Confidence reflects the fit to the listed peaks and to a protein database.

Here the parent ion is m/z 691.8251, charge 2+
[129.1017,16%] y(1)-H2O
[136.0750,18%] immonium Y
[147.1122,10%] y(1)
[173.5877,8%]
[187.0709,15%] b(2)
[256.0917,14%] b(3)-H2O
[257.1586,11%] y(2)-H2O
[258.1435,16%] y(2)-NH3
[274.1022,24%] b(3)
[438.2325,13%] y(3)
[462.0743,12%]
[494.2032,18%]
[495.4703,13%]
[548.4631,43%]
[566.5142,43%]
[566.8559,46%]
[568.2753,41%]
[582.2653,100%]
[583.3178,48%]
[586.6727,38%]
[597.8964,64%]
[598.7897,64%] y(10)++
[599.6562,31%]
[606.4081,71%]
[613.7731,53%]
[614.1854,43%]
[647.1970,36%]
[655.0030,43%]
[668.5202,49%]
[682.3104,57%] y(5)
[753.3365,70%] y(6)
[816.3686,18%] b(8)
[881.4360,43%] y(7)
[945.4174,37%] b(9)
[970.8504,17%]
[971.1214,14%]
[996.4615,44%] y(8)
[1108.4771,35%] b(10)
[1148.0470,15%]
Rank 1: ADSLDKADEYQK, 99%
Modified residues: none
Theoretical neutral mass: 1381.6361 Da
Mass error: -0.4 ppm
Explained intensity: 37%
Backbone bonds with an ion: 10 of 11
Protein: Chaperone protein DnaJ (SS50377_16409, V6LGZ6)
Residues: 159-170
Taxon: Spironucleus salmonicida
Precursor neutral mass: 1381.636 Da
Residues whose order the peaks leave open: A1-D2

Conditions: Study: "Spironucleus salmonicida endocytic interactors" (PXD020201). Origin (species): Spironucleus salmonicida. Native anti-HA co-immunoprecipitation from wild-type and HA-CHC transgenic S. salmonicida trophozoites without cross-linking; SDS-PAGE, Instant blue staining, in-gel trypsin digestion; label-free LC-MS/MS on Orbitrap Fusion Lumos; Scaffold spectral-count filtering. The sample: extract: native anti-HA co-immunoprecipitation eluate. Cleavage enzyme: trypsin. The spectra were recorded on Orbitrap Fusion Lumos.